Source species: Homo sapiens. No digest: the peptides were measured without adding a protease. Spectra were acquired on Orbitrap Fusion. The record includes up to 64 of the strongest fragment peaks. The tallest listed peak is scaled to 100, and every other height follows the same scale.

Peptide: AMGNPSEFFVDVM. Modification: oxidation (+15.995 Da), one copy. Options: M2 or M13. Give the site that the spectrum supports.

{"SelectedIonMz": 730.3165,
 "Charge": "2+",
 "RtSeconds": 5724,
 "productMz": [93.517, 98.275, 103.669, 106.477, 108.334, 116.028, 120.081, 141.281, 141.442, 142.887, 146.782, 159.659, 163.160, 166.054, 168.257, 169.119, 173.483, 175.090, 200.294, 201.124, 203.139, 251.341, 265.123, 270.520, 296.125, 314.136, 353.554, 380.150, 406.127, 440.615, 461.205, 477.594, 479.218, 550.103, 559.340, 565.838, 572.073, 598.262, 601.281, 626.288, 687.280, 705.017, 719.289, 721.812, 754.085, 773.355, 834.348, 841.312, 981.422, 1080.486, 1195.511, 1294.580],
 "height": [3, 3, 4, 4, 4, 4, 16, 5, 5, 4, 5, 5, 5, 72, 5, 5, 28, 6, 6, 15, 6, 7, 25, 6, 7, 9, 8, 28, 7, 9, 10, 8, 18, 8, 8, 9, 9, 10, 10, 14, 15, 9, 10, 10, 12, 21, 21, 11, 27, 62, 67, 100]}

AMGNPSEFFVDVM(+15.99), modified at M13. The fragment evidence, y1 at 166.054, b11 at 1195.511 and b12 at 1294.580, agrees with M13 but not with M2.

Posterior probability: 99%
Peak identities: {"y1": 166.054, "y2": 265.123, "y3": 380.150, "y4": 479.218, "y5": 626.288, "y6": 773.355, "b7": 687.280, "b8": 834.348, "b9": 981.422, "b10": 1080.486, "b11": 1195.511, "b12": 1294.580, "y2-64": 201.124, "y4-18": 461.205, "a2": 175.090, "PSE-18 internal": 296.125, "PSE internal": 314.136, "Imm-F": 120.081}